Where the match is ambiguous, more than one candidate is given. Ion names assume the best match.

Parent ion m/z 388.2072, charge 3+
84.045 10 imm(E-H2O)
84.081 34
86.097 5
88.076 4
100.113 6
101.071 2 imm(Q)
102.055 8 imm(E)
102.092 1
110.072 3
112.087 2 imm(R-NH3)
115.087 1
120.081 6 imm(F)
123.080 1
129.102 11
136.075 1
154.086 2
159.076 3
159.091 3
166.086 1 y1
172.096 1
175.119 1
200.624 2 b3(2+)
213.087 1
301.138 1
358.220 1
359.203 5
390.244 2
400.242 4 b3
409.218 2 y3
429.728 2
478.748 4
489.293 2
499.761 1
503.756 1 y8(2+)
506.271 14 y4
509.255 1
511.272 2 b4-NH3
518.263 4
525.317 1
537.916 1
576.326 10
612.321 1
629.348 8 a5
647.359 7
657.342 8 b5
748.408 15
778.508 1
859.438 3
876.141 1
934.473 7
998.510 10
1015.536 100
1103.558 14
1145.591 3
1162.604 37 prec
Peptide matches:
1. RSRQEPSRF - strong
Modified residues: none | Elemental formula: C48H79N19O15 | Theoretical neutral mass: 1161.6003 Da | Precursor mass error: -0.5 ppm | Explained intensity: 28% | Cleavages seen: 5 of 8 | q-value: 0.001 | Measured neutral mass: 1161.600 Da

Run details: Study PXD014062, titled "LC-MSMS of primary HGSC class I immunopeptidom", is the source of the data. Biological source: Homo sapiens. Conditions of this sample: material: ovarian tumor tissue; clinical group: high-grade serous ovarian carcinoma; extract: MHC class I immunoprecipitated peptides (W6/32). No protease was added before measurement. MS instrument: Q Exactive HF.